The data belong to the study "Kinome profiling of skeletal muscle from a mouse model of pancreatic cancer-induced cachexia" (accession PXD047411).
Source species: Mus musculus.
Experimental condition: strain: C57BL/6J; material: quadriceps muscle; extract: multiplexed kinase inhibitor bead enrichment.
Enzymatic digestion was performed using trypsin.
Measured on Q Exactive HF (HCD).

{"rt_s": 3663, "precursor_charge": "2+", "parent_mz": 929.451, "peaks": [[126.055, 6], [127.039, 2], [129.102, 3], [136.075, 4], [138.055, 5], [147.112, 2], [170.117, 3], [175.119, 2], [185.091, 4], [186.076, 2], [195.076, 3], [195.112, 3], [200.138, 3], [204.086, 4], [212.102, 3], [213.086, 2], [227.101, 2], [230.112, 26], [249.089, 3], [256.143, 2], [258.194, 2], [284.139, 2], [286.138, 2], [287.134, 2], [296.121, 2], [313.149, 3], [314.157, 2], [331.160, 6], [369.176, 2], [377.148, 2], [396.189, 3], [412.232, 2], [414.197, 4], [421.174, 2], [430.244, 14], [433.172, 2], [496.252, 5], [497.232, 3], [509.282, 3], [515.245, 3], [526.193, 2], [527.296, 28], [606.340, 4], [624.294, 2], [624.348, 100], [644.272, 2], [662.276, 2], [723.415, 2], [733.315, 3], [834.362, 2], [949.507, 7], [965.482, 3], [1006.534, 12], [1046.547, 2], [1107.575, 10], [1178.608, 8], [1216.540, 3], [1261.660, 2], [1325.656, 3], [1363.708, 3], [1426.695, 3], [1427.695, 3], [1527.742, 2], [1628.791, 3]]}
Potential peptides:
1. TQTTTM[Oxidation]ATGPEVPPPWK, 0.99
Mods: oxidation on M6
Theoretical neutral mass: 1856.8979 Da
Matched intensity: 77%
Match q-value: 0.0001
Organism: Mus musculus
Stretches of unproven order: T1-Q2, P10-E11, P15-W16
Ion assignments:
ion	m/z
y1-H2O	129.102
y1	147.112
internal PP	195.112
b2-H2O	212.102
b2-NH3	213.086
internal PE	227.101
b2	230.112
internal TM[Oxidation]	249.089
internal PW-CO	256.143
internal PW	284.139
b3-H2O	313.149
b3	331.160
internal M[Oxidation]ATG	377.148
y3-H2O	412.232
b4-H2O	414.197
internal TTM[Oxidation]A	421.174
y3	430.244
y4-H2O	509.282
b5-H2O	515.245
y4	527.296
y5	624.348
b6-H2O	662.276
y6	723.415
b7-H2O	733.315
b8-H2O	834.362
y8	949.507
y9	1006.534
y10	1107.575
y11	1178.608
b12-H2O	1216.540
y12	1325.656
y13	1426.695
y13 13C	1427.695
y14	1527.742
y15	1628.791